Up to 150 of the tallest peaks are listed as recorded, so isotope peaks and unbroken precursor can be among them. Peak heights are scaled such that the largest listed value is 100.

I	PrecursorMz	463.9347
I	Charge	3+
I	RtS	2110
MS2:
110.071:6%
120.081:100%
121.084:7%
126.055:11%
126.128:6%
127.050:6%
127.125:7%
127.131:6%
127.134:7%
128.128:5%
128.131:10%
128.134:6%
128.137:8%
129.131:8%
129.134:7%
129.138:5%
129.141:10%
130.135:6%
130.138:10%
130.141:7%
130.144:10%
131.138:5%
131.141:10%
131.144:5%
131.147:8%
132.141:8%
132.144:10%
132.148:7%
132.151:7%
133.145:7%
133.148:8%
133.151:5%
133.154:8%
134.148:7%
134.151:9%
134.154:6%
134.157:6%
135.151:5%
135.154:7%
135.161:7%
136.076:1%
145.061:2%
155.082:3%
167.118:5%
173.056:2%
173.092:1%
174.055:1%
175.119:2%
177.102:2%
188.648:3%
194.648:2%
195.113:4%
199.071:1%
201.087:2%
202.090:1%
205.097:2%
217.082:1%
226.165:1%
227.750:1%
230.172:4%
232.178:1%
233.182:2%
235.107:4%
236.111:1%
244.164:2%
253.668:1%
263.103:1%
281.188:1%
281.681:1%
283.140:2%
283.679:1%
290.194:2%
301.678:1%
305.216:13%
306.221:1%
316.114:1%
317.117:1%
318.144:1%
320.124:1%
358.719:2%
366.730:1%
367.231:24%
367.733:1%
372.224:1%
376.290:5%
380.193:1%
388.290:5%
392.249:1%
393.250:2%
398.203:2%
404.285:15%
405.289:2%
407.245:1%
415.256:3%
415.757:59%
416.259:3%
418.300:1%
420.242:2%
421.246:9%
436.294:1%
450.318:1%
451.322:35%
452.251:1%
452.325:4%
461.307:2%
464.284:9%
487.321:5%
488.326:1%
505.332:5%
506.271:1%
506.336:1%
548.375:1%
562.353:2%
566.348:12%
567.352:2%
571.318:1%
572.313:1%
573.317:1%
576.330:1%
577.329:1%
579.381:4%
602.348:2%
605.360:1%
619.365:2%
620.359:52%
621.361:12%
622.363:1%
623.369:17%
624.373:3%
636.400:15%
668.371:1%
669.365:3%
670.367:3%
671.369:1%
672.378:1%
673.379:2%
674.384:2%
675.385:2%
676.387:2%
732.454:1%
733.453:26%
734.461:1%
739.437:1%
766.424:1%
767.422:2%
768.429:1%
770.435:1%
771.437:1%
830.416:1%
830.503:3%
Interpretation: [TMTpro]-VTDFGDK[TMTpro]
Estimated probability: 99%
Modifications: a TMTpro tag on the N-terminus and a TMTpro tag on K7
Elemental formula: C50[13C]14H102N10[15N]4O19
Theoretical neutral mass: 1388.7797 Da
Precursor error: +1.9 ppm
Matched intensity: 67%
Bonds covered: 6 of 6
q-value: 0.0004
Organism: Homo sapiens
Precursor neutral mass: 1388.782 Da
What each peak is: 120.08: immonium F, 121.08: immonium F isotope, 126.13: reporter, 127.13: reporter, 127.13: reporter, 127.13: reporter, 128.13: reporter, 128.13: reporter, 128.13: reporter, 128.14: reporter, 129.13: reporter, 129.13: reporter, 129.14: reporter, 129.14: reporter, 130.14: reporter, 130.14: reporter, 130.14: reporter, 130.14: reporter, 131.14: reporter, 131.14: reporter, 131.14: reporter, 131.15: reporter, 132.14: reporter, 132.14: reporter, 132.15: reporter, 132.15: reporter, 133.15: reporter, 133.15: reporter, 133.15: reporter, 133.15: reporter, 134.15: reporter, 134.15: reporter, 134.15: reporter, 134.16: reporter, 135.15: reporter, 135.15: reporter, 135.16: reporter, 145.06: int(GD-CO), 173.06: int(GD), 177.10: int(FG-CO), 199.07: int(TD-H2O), 205.10: int(FG), 217.08: int(TD), 226.17: y1++, 235.11: int(DF-CO), 236.11: int(DF-CO) isotope, 263.10: int(DF), 283.68: y2++, 305.22: whole tag, 306.22: whole tag isotope, 320.12: int(DFG), 376.29: a1, 404.29: b1, 405.29: b1 isotope, 451.32: y1, 452.33: y1 isotope, 487.32: b2-H2O, 488.33: b2-H2O isotope, 505.33: b2, 506.34: b2 isotope, 566.35: y2, 567.35: y2 isotope, 602.35: b3-H2O, 605.36: y3-H2O, 620.36: b3, 621.36: b3 isotope, 622.36: b3 2nd isotope, 623.37: y3, 624.37: y3 isotope, 739.44: a4, 767.42: b4, 768.43: b4 isotope, 770.44: y4

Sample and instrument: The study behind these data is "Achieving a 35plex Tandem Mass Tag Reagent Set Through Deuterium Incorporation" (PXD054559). This sample is of Homo sapiens origin. The sample: material: cells. Digestion was done with trypsin. Fragmentation type: HCD.